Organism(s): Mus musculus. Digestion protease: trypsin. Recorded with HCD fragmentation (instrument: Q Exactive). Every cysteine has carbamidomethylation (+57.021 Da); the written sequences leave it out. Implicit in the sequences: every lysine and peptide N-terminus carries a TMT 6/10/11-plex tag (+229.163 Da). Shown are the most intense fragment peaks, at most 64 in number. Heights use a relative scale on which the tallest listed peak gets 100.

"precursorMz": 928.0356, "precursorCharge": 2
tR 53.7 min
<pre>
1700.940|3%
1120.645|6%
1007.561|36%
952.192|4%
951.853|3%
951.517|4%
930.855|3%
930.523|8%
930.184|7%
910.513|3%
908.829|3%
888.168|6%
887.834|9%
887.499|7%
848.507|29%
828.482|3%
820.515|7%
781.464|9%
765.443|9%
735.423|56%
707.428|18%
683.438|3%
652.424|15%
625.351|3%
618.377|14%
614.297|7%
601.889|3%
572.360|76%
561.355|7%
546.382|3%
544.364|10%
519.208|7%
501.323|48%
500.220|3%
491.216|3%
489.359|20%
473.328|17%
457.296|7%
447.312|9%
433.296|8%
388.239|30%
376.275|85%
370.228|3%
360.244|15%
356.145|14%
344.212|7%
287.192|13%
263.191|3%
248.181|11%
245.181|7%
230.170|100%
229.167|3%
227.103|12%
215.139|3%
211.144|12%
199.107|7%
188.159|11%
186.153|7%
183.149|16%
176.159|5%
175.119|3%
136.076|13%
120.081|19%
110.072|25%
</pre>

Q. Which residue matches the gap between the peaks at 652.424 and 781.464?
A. For a gap of 129.040, the match is glutamate (E), with residue mass 129.043.

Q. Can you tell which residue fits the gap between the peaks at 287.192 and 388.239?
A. gap=101.047; residue=threonine (T); residue mass=101.048

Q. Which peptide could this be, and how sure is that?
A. GTLAYLPEEYIK
Match confidence: almost certain

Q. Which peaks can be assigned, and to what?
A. imm Y (136.08); int. LP-CO (183.15); int. PE-CO (199.11); int. LP (211.14); int. TL (215.14); int. PE (227.10); tag ion (230.17); b1 (287.19); int. PEE (356.15); a2 (360.24); b2-H2O (370.23); y1 (376.28); b2 (388.24); a3 (473.33); y2 (489.36); b3 (501.32); int. PEEY (519.21); a4 (544.36); b4 (572.36); y3 (652.42); a5 (707.43); b5 (735.42); y4 (781.46); a6 (820.52); b6 (848.51); y5 (910.51); y6 (1007.56); y7 (1120.65)

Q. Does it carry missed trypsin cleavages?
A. None were missed.

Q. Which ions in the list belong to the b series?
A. b1, b2, b3, b4, b5 and b6.